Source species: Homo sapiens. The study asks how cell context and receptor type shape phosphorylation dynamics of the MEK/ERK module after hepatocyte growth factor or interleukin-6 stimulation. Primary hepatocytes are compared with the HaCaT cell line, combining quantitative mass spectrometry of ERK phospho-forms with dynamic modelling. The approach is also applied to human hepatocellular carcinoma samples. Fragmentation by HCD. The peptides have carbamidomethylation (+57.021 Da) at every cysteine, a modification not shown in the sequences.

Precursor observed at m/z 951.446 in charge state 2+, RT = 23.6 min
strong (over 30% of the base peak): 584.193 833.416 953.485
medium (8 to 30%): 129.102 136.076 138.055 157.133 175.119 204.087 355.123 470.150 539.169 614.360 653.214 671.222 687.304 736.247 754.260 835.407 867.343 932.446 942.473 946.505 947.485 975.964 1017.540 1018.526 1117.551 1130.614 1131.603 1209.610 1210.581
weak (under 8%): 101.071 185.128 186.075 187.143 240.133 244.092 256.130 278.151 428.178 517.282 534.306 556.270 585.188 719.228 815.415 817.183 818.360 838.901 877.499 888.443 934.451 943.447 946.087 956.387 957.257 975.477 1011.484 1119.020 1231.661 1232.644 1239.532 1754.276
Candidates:
#1 [Gln->pyro-Glu]-QDQDNSTLALPSDQKMK, 0.99
Modifications: cyclisation to pyroglutamate on the N-terminus; Chemical formula: C78H128N22O31S; Matched intensity: 55%; Backbone bonds with an ion: 10 of 16; Species: Homo sapiens; Neutral mass: 1900.877 Da
Fragment annotation: 833.416: y(7) | 584.193: b(5) | 946.505: y(8) | 867.343: b(8)-18 | 1017.540: y(9) | 129.102: y(1)-18 | 355.123: b(3) | 157.133: internal LA-28 | 754.260: b(7)-18 | 1130.614: y(10) | 671.222: b(6) | 470.150: b(4) | 653.214: b(6)-18 | 556.270: internal PSDQK | 956.387: b(9) | 185.128: internal LA | 101.071: Imm-Q | 534.306: y(4) | 278.151: y(2) | 517.282: y(4)-17 | 244.092: internal DQ | 1231.661: y(11) | 428.178: internal PSDQ | 815.415: y(7)-18